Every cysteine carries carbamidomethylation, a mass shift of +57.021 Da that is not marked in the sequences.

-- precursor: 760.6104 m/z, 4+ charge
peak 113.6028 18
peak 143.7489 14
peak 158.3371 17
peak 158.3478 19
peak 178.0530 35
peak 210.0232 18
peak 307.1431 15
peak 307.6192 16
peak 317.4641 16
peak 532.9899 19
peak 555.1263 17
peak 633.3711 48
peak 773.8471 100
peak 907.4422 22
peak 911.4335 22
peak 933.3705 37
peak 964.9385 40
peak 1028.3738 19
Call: RFDETGHSQIM[+15.9949]VEPVADVTAYGVVDCK (60%)
Neutral mass: 3038.412 Da
Fragment ions: 307.14 y2 +CK, 911.43 y8, 773.85 b13++, 907.44 b16++ +PVA, 964.94 b17++ +D

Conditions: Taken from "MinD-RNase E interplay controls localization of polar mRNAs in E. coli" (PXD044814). Taxonomy: Escherichia coli. The sample: strain: chi1488 (minicell-producing); material: minicells (cell poles); extract: anti-GFP pull-down of MS2-GFP-bound RNA, on-bead tryptic digest. Digestion protease: trypsin. Acquisition instrument: Q Exactive Plus. Processing: isotope clusters collapsed and converted to charge 1; other peaks left as measured.